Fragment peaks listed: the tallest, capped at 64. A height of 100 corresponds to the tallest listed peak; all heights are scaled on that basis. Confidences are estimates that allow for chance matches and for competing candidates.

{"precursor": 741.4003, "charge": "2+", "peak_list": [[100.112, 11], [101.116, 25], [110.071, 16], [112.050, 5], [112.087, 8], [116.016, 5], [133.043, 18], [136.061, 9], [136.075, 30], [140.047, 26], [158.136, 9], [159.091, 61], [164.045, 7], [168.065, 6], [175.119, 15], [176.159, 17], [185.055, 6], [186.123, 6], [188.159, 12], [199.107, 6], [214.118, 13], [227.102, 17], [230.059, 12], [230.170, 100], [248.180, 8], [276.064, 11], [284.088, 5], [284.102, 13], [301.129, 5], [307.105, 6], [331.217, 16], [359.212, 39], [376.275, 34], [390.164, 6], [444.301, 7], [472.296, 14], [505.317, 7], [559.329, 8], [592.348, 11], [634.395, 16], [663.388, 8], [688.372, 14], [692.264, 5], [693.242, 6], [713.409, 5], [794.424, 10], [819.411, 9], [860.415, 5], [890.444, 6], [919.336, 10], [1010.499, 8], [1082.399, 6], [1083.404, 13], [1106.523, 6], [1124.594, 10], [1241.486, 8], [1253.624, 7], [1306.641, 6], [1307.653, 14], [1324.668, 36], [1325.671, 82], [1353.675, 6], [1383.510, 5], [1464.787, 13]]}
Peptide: (+229.16)-EISEMASEK(+229.16)
Reliability: 0.99
Modified residues: a TMT 6/10/11-plex tag on the N-terminus and a TMT 6/10/11-plex tag on K9 | Calculated monoisotopic mass: 1480.7849 Da | Matched intensity: 31% | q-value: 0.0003 | Protein's organism: Nematostella vectensis | Observed mass: 1480.786 Da | Stretches of unproven order: none
Assignments: whole tag 230.170, a1 331.217, b1 359.212, y1 376.275, a2 444.301, b2 472.296, y2 505.317, b3 559.329, y3 592.348, y4 663.388, b4 688.372, y5 794.424, b5 819.411, b6 890.444, y7 1010.499, b8 1106.523

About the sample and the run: The sample was prepared from Nematostella vectensis. Experimental condition: material: decellularized mesoglea (extracellular matrix). Proteins were proteolysed with trypsin. The instrument was Q Exactive.